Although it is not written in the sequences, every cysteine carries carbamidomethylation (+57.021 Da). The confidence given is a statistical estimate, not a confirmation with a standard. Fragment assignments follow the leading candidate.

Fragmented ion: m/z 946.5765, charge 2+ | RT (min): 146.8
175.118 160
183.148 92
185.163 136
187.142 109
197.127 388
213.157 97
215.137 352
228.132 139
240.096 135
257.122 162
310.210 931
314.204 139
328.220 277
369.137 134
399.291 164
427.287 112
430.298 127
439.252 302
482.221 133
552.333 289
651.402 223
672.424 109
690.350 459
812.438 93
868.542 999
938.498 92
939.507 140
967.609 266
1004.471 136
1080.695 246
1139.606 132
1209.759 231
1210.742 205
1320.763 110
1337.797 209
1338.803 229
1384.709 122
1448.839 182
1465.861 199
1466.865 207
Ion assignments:
y4: 430.298
y6: 672.424
y8: 868.542
y9: 967.609
y10: 1080.695
y12: 1337.797
y13: 1465.861
b2: 215.137
b3: 328.220
b4: 427.287
b7: 812.438
y12-NH3: 1320.763
y13-NH3: 1448.839
b2-H2O: 197.127
b3-H2O: 310.210
a2: 187.142
a4: 399.291
internal-LV-CO: 185.163
internal-LV: 213.157
internal-VQ: 228.132
internal-QQ: 257.122
internal-TLV: 314.204
internal-ELVP: 439.252
internal-PVLEL: 552.333
internal-PVLELV: 651.402
y12 iso1: 1338.803
y13 iso1: 1466.865
Top hit: ITLVQQELVPVLELVAK (confidence 99%)
Modifications: none
Formula: C88H154N20O25
Monoisotopic mass: 1891.1394 Da
Bonds covered: 9 of 16
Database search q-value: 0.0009
Observed mass: 1891.138 Da
Order not shown by the fragments: I1-T2, Q6-E7, P10-V11, L12-E13, L14-K17

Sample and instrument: Cleaved with trypsin. Run on Q Exactive.